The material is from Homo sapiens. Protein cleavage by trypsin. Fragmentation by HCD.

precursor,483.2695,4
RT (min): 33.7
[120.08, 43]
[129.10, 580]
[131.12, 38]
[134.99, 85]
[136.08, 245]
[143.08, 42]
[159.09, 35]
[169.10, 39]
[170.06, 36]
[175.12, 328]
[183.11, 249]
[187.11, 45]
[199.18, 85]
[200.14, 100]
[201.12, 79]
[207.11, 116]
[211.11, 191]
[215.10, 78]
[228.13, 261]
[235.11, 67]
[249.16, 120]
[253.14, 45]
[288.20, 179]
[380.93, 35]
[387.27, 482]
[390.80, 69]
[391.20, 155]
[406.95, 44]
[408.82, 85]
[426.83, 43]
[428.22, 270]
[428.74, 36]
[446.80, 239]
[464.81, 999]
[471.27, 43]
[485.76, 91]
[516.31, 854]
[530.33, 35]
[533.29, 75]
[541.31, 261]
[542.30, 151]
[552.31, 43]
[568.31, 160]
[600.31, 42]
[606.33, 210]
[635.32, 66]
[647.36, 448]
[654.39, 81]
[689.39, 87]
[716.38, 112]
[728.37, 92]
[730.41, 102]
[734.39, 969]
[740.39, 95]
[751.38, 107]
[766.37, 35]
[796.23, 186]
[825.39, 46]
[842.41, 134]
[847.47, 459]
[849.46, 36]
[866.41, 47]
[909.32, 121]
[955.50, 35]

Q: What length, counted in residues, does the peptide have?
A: Residue count: 17.

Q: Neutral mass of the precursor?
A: Neutral mass = 4 × (m/z − 1.00728) = 1929.049 Da.

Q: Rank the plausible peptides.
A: INGKREEGAKLSMEVLR, probability 0.99

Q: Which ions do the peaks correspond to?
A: 175.12 (y1) | 288.20 (y2) | 387.27 (y3) | 516.31 (y4) | 647.36 (y5) | 734.39 (y6) | 847.47 (y7) | 552.31 (y10 2+) | 568.31 (y15 3+) | 606.33 (y16 3+) | 228.13 (b2) | 955.50 (b9) | 542.30 (b10 2+) | 716.38 (y6-H2O) | 211.11 (b2-NH3) | 533.29 (b10-H2O 2+) | 200.14 (a2) | 183.11 (int(LS-H2O)) | 201.12 (int(LS))

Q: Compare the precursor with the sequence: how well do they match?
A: m/z (calc) = 483.2689; error = +1.2 ppm.

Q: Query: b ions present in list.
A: b2, b9 and b10.

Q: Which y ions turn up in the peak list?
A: y1, y2, y3, y4, y5, y6, y7, y10, y15 and y16.